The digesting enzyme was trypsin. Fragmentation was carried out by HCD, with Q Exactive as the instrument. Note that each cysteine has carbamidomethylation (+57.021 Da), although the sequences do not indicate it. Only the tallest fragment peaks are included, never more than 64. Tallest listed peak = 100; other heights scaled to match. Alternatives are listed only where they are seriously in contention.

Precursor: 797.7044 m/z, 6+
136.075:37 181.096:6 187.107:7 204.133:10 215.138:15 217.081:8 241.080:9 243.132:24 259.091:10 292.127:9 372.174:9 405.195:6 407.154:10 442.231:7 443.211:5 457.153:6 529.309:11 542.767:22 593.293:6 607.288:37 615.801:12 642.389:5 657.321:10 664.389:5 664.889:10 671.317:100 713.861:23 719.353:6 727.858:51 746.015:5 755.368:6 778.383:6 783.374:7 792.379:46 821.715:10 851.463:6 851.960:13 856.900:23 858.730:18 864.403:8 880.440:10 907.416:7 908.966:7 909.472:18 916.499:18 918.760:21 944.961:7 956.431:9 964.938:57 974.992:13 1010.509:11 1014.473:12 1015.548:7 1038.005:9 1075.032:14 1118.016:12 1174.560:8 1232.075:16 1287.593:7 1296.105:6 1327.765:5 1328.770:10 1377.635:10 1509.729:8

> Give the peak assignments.
136.075	imm(Y)
187.107	y2-NH3
204.133	y2
215.138	int IE-CO
217.081	int ES
241.080	int EE-H2O
243.132	int IE
259.091	int EE
292.127	int YQ
372.174	int IEE
405.195	b10³⁺
407.154	int YQD
442.231	b7²⁺
542.767	b9²⁺
607.288	b10²⁺
671.317	b11²⁺
719.353	b12-NH3²⁺
727.858	b12²⁺
755.368	y13²⁺
783.374	y19³⁺
792.379	b13²⁺
821.715	y20³⁺
856.900	b14²⁺
864.403	y21³⁺
880.440	y15²⁺
907.416	b15²⁺
916.499	y8
918.760	y22³⁺
944.961	y16²⁺
956.431	b16-NH3²⁺
964.938	b16²⁺
1014.473	b17²⁺
1038.005	y17²⁺
1118.016	y18²⁺
1174.560	y19²⁺
1232.075	y20²⁺
1287.593	y21-NH3²⁺
1296.105	y21²⁺
1377.635	y22²⁺
1509.729	y13

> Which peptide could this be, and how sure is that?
{"RCIRPAESNEQIEETDVYQDLCWEHLSDEYVCSRPLVGK": "confident"}

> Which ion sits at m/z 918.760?
m/z 918.760, ion y22³⁺, the last 22 residues (YQDLCWEHLSDEYVCSRPLVGK), charge 3+.

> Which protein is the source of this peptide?
Latent-transforming growth factor beta-binding protein 1 (LTBP1, Q14766), residues 1505 to 1543.